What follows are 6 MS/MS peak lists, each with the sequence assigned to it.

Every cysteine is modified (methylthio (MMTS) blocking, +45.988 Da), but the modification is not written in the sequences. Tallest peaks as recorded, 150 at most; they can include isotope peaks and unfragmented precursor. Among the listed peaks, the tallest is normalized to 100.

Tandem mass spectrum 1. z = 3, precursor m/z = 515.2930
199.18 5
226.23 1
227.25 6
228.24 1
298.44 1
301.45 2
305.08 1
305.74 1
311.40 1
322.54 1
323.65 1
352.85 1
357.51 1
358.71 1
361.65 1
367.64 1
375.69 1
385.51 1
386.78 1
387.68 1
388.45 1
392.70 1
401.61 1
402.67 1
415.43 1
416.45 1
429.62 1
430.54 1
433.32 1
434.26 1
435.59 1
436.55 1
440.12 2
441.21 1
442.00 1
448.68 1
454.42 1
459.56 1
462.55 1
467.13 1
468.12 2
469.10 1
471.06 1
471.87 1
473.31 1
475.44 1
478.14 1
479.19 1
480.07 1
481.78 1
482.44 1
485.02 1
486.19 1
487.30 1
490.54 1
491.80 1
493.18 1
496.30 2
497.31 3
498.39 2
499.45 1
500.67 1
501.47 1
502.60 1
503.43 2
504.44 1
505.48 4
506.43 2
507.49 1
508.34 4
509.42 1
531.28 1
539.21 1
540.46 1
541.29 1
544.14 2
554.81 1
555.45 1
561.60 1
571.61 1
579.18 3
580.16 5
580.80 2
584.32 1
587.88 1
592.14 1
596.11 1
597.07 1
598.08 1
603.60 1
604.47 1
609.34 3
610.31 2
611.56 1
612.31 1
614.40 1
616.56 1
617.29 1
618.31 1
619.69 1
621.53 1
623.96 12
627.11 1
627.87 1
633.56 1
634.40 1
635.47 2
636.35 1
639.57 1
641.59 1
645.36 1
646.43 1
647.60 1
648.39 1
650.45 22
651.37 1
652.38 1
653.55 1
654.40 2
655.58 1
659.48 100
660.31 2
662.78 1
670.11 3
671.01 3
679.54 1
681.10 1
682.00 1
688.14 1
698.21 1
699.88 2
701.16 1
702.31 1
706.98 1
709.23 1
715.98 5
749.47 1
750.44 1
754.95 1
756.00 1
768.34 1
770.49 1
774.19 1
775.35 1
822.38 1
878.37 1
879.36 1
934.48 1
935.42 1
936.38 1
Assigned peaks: 508.34 y3 +WFR, 609.34 y4 +T, 623.96 y10^2+, 659.48 y11^2+ +A, 440.12 y11^3+, 715.98 y12^2+ +L, 227.25 b2 +LL, 650.45 y11-18^2+, 199.18 a2, 509.42 y3 isotope
Proposed sequence: LLASPKPDITWFR (confident)
Modified residues: none
Monoisotopic mass: 1542.8558 Da
Explained intensity: 54%
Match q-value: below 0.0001
From protein: non-specific serine/threonine protein kinase (BEMITA_LOCUS13833, A0A9P0AP93)

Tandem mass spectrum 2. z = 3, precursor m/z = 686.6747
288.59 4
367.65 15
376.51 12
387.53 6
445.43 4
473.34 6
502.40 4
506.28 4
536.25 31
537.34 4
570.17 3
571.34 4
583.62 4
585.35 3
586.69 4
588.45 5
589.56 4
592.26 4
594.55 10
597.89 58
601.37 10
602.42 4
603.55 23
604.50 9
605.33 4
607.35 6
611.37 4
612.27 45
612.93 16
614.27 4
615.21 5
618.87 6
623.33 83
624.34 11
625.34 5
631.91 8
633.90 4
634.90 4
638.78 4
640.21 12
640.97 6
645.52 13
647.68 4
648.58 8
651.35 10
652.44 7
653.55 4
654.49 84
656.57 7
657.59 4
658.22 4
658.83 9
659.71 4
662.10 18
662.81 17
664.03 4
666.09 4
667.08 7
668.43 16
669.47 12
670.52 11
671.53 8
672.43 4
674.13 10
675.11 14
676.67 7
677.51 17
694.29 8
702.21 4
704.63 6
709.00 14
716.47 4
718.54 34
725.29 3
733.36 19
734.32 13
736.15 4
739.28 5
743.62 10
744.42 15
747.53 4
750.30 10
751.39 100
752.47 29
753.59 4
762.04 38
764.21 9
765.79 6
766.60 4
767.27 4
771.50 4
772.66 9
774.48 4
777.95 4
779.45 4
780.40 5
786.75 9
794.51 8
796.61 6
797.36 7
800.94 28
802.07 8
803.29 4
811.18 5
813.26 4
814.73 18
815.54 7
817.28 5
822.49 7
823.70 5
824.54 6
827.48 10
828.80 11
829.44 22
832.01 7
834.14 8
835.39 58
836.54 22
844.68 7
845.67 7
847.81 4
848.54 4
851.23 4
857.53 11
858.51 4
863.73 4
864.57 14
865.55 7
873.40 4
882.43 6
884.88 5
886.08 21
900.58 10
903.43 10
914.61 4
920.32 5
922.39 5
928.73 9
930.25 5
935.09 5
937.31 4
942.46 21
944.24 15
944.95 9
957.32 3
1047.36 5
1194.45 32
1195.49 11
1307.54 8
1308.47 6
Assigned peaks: 536.25 y4, 623.33 y5 +S, 751.39 y6 +Q, 864.57 y7 +I, 612.27 y10^2+ +PDF, 829.44 y14^2+, 651.35 b6, 835.39 b8 +IA, 1194.45 b11 +PDF, 597.89 b11^2+, 1307.54 b12 +I, 654.49 b12^2+, 718.54 b13^2+ +Q, 762.04 b14^2+ +S, 886.08 b16^2+ +CV, 942.46 b17^2+ +L, 733.36 y6-18, 645.52 b12-18^2+, 827.48 b15-18^2+, 537.34 y4 isotope, 624.34 y5 isotope, 752.47 y6 isotope, 865.55 y7 isotope, 1195.49 b11 isotope, 1308.47 b12 isotope
Proposed sequence: DDVALHIAPDFIQSCVLR (confident)
Modified residues: only the fixed ones
Monoisotopic mass: 2057.0074 Da
Explained intensity: 46%
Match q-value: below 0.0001
From protein: Galectin (BEMITA_LOCUS8369, A0A9P0ADR1)

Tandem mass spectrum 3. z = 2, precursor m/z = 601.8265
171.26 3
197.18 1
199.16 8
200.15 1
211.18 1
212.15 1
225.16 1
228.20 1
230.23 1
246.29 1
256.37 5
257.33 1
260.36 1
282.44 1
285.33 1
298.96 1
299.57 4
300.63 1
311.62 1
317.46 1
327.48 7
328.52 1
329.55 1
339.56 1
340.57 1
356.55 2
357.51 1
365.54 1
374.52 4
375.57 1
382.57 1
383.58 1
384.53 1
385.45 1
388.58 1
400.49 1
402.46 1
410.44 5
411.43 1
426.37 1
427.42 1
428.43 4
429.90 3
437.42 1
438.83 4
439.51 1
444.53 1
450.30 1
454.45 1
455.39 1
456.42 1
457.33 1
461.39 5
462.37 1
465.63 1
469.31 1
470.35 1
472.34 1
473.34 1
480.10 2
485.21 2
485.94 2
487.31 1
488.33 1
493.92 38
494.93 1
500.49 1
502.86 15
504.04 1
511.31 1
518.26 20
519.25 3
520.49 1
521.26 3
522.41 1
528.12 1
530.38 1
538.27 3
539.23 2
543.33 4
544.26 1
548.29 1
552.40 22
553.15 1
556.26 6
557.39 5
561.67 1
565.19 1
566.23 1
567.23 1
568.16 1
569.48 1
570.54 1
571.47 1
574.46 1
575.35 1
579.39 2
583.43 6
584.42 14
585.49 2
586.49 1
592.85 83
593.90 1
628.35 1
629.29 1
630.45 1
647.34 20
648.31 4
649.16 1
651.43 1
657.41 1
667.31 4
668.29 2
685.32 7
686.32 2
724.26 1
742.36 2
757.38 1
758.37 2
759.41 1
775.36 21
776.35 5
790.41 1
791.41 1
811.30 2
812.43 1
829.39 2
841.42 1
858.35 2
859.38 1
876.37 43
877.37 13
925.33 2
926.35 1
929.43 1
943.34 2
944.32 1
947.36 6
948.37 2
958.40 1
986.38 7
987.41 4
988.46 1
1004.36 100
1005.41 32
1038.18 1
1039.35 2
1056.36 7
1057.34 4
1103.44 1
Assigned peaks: 461.39 y4, 518.26 y5 +G, 647.34 y6 +E, 775.36 y7 +Q, 876.37 y8 +T, 438.83 y8^2+, 947.36 y9 +A, 1004.36 y10 +G, 502.86 y10^2+, 552.40 y11^2+ +V, 199.16 b2 +VV, 556.26 b6, 685.32 b7 +E, 742.36 b8 +G, 829.39 b9 +S, 943.34 b10 +N, 1056.36 b11 +I, 758.37 y7-17, 858.35 y8-18, 986.38 y10-18, 493.92 y10-18^2+, 538.27 b6-18, 667.31 b7-18, 171.26 a2, 592.85 parent-18^2+, 462.37 y4 isotope, 519.25 y5 isotope, 648.31 y6 isotope, 668.29 b7-18 isotope, 686.32 b7 isotope, 759.41 y7-17 isotope, 776.35 y7 isotope, 859.38 y8-18 isotope, 877.37 y8 isotope, 944.32 b10 isotope, 948.37 y9 isotope, 1005.41 y10 isotope, 1057.34 b11 isotope
Proposed sequence: VVGATQEGSNIK (probable)
Modified residues: none
Monoisotopic mass: 1201.6303 Da
Explained intensity: 75%
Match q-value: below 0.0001
From protein: Dihydrolipoyl dehydrogenase (BEMITA_LOCUS11262, A0A7S5HGS6)

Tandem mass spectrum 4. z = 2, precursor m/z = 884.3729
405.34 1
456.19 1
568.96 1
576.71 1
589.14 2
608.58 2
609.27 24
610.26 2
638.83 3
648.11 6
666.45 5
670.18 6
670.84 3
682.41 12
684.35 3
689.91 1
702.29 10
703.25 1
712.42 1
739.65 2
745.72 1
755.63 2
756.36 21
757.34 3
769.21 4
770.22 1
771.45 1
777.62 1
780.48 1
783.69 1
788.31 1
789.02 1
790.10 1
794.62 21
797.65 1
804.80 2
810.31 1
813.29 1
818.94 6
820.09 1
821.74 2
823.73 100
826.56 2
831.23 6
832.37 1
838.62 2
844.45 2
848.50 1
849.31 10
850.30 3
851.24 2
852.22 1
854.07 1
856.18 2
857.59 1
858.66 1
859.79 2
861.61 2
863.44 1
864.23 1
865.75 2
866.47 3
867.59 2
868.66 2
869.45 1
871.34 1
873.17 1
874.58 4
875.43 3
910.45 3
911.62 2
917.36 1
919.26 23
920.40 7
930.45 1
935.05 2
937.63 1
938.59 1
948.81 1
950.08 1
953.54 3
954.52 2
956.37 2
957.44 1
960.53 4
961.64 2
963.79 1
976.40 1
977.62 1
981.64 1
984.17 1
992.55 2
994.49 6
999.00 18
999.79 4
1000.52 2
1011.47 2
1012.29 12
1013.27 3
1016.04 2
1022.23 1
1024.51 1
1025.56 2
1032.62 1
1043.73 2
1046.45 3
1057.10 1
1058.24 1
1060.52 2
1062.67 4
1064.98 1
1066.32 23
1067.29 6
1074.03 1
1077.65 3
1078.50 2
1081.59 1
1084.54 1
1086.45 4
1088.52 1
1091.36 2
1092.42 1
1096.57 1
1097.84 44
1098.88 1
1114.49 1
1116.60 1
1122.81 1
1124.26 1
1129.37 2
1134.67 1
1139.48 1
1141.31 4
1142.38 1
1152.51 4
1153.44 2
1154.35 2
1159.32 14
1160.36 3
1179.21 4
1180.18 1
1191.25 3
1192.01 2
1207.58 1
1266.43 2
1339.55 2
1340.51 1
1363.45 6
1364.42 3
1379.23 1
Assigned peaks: 609.27 y5, 756.36 y6 +F, 919.26 y7 +Y, 1066.32 y8 +F, 1363.45 y11 +PSL, 682.41 y11^2+, 702.29 b7, 849.31 b8 +F, 1012.29 b9 +Y, 1159.32 b10 +F, 831.23 b8-18, 1141.31 b10-18, 610.26 y5 isotope, 703.25 b7 isotope, 757.34 y6 isotope, 832.37 b8-18 isotope, 850.30 b8 isotope, 920.40 y7 isotope, 1013.27 b9 isotope, 1067.29 y8 isotope, 1142.38 b10-18 isotope, 1160.36 b10 isotope, 1364.42 y11 isotope
Proposed sequence: SSDDPSLFYFPSCTR (confident)
Modified residues: only the fixed ones
Monoisotopic mass: 1766.7280 Da
Explained intensity: 32%
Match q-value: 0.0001
From protein: Platelet-derived growth factor (PDGF) family profile domain-containing protein (BEMITA_LOCUS2350, A0A9P0CAV0)

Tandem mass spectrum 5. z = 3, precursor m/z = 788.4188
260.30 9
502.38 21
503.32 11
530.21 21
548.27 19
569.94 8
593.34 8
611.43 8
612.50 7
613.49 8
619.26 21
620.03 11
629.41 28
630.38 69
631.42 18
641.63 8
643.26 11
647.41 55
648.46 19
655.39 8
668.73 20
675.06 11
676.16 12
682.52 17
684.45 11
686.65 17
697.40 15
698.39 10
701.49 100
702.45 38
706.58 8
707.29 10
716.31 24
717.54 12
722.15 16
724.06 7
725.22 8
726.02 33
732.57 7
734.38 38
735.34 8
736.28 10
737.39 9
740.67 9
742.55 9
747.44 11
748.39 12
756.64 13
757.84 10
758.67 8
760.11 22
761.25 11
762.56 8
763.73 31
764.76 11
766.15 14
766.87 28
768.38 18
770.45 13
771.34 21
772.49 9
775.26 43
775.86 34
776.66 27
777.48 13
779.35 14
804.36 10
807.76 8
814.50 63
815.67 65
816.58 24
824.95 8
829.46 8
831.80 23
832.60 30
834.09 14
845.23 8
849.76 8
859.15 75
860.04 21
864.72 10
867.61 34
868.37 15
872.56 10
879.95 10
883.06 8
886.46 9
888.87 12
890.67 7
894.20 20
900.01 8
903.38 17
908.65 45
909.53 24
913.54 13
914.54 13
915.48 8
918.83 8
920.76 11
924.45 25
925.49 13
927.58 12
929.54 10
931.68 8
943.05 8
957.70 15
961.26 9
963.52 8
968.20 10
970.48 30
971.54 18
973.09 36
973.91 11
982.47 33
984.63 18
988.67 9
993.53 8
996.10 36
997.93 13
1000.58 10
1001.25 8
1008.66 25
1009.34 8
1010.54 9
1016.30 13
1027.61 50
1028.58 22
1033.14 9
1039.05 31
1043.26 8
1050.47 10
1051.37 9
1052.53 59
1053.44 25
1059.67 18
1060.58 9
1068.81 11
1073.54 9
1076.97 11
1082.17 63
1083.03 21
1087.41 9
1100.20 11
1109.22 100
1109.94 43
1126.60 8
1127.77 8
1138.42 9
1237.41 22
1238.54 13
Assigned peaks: 502.38 y4, 630.38 y5 +Q, 701.49 y6 +A, 814.50 y7 +L, 913.54 y8 +V, 1027.61 y10 +GG, 1126.60 y11 +V, 613.49 y12^2+ +V, 815.67 y16^2+, 859.15 y17^2+ +S, 908.65 y18^2+ +V, 973.09 y19^2+ +E, 1008.66 y20^2+ +A, 1082.17 y21^2+ +F, 548.27 b5, 647.41 b6 +V, 734.38 b7 +S, 1138.42 b11, 569.94 b11^2+, 697.40 b14^2+ +VVG, 726.02 b15^2+ +G, 775.26 b16^2+ +V, 867.61 b18^2+ +LA, 931.68 b19^2+ +Q, 996.10 b20^2+ +E, 1052.53 b21^2+ +I, 1109.22 b22^2+ +I, 716.31 b7-18, 631.42 y5 isotope, 648.46 b6 isotope, 702.45 y6 isotope, 735.34 b7 isotope, 1028.58 y10 isotope
Proposed sequence: TVFAEVSPSCAVVGGVLAQEIIK (confident)
Modified residues: only the fixed ones
Monoisotopic mass: 2362.2276 Da
Explained intensity: 43%
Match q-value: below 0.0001
From protein: SUMO-activating enzyme subunit 1 (BEMITA_LOCUS9431, A0A9P0AHN7)

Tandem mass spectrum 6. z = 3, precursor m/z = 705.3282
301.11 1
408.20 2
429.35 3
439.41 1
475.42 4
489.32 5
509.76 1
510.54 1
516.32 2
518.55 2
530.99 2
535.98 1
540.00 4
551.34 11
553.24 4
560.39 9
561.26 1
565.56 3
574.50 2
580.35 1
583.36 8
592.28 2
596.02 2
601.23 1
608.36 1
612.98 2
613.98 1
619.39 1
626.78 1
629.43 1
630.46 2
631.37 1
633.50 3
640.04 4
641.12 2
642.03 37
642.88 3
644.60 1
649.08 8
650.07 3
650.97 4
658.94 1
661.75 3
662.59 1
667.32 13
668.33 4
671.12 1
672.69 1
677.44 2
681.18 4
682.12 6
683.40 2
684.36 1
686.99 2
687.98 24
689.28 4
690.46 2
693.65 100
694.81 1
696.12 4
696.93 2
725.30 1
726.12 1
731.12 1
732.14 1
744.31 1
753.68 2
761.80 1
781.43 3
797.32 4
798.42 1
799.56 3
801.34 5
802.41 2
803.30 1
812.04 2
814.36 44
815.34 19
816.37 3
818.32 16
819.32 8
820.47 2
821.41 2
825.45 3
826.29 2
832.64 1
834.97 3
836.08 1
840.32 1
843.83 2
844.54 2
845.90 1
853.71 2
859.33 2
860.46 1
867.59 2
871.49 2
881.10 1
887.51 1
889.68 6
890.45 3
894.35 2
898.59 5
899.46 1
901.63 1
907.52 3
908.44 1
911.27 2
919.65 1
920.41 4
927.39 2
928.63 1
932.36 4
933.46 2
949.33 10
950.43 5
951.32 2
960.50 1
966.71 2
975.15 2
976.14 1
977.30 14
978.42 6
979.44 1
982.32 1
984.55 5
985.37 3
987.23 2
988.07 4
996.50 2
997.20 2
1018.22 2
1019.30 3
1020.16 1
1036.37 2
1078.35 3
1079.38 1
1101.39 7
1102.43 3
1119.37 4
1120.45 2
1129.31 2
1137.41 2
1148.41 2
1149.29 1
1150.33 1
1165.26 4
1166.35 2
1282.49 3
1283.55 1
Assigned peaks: 553.24 y4, 667.32 y5 +N, 814.36 y6 +F, 977.30 y7 +Y, 1078.35 y8 +T, 583.36 y9^2+ +S, 907.52 y14^2+, 818.32 b6, 949.33 b7 +M, 797.32 y6-17, 801.34 b6-17, 932.36 b7-17, 560.39 b9-18^2+, 642.03 b10-18^2+, 668.33 y5 isotope, 798.42 y6-17 isotope, 802.41 b6-17 isotope, 815.34 y6 isotope, 819.32 b6 isotope, 933.46 b7-17 isotope, 950.43 b7 isotope, 978.42 y7 isotope, 1079.38 y8 isotope
Proposed sequence: NWQYLLMSTYFNNYEK (confident)
Modified residues: none
Monoisotopic mass: 2112.9615 Da
Explained intensity: 35%
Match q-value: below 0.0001
From protein: Ferritin (Fer1, K9UVP3)

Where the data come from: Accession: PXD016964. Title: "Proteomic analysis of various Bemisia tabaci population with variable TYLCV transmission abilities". The origin of the sample is Bemisia tabaci. Whole-body proteomes of nine laboratory-reared whitefly populations from two cryptic species (MEAM1 and MED) differing in their ability to transmit Tomato yellow leaf curl virus were compared. The aim was to find insect and bacterial symbiont proteins associated with efficient virus transmission, with three biological and three technical replicates per population. Recorded for this sample: material: whole adult insects; medium: cotton seedlings. The peptides come from proteins digested with trypsin. The experiment used LTQ Orbitrap Velos as its mass spectrometer. MS2 resolution: low (0.5 m/z tolerance).